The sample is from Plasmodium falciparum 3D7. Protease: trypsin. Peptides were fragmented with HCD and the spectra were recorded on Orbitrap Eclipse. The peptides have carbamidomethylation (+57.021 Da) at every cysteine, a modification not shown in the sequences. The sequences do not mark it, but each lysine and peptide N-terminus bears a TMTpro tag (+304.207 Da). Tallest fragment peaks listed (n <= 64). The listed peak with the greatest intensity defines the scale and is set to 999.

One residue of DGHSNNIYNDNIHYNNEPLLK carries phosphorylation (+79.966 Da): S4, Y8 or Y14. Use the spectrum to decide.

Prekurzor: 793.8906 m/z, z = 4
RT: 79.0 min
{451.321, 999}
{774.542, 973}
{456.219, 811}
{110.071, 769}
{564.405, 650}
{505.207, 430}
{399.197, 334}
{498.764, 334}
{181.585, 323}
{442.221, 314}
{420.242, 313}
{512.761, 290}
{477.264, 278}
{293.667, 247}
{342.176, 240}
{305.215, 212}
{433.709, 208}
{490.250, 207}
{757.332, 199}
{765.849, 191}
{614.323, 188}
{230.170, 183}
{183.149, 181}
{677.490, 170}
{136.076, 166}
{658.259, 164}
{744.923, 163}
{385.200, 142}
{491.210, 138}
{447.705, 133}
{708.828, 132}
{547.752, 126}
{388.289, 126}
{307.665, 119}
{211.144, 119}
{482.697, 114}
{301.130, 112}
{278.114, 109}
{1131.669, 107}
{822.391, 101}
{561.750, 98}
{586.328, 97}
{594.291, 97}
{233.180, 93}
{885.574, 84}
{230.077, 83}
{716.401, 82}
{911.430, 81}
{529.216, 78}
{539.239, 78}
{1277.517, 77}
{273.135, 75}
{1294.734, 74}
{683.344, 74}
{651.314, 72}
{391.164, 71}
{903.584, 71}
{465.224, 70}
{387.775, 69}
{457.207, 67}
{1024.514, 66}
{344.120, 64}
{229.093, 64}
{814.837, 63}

Ion evidence (b4++ at 391.164, b6++ at 505.207 and b7++ at 561.750) fits S4, not Y8. What is seen for b6++ at 505.207, b7++ at 561.750 and y9++ at 716.401 fits S4 and does not fit Y14. The site is S4, that is, DGHS(ph)NNIYNDNIHYNNEPLLK.

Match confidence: 0.99
Fragment assignments: 110.071 = imm. H, 136.076 = imm. Y, 183.149 = int(PL-CO), 211.144 = int(PL), 229.093 = int(NN), 230.077 = int(ND), 273.135 = int(HY-CO), 278.114 = int(YN), 301.130 = int(HY), 305.215 = intact tag, 307.665 = b3++, 342.176 = b4-H3PO4++, 344.120 = int(NDN), 387.775 = y4++, 391.164 = b4++, 399.197 = b5-H3PO4++, 420.242 = b1, 451.321 = y1, 456.219 = b6-H3PO4++, 457.207 = int(NDNI), 477.264 = b2, 505.207 = b6++, 512.761 = b7-H3PO4++, 529.216 = int(HYNN), 561.750 = b7++, 564.405 = y2, 586.328 = a3, 594.291 = b8-H3PO4++, 614.323 = b3, 651.314 = b9-H3PO4++, 677.490 = y3, 683.344 = b4-H3PO4, 708.828 = b10-H3PO4++, 716.401 = y9++, 757.332 = b16+++, 765.849 = b11-H3PO4++, 774.542 = y4, 814.837 = b11++, 822.391 = b12-H3PO4++, 885.574 = y5-H2O, 903.584 = y5, 911.430 = b6-H3PO4, 1024.514 = b7-H3PO4, 1131.669 = y7, 1294.734 = y8